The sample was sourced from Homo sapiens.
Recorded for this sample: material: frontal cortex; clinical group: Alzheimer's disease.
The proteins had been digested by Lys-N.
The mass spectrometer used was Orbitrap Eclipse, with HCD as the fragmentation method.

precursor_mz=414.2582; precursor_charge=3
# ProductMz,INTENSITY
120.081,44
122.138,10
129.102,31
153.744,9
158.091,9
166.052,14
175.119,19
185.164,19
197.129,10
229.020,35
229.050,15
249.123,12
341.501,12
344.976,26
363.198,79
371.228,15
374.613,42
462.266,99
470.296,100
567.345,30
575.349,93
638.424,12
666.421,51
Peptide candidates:
1. KEIVPVLVSTR | very strong, 99%
PTMs: none
Formula: C56H101N15O16
Monoisotopic mass: 1239.7551 Da
Precursor mass error: -1.9 ppm
Share of listed intensity explained: 66%
Backbone bonds with an ion: 7 of 10
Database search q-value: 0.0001
Protein match: Acetyl-CoA acetyltransferase, cytosolic (ACAT2, Q9BWD1)
Species: Homo sapiens
Observed mass: 1239.753 Da
Labelled peaks:
158.091 y1-NH3+
175.119 y1+
197.129 int. VP
363.198 y3+
371.228 b3+
462.266 y4+
470.296 b4+
567.345 b5+
575.349 y5+
638.424 a6+
666.421 b6+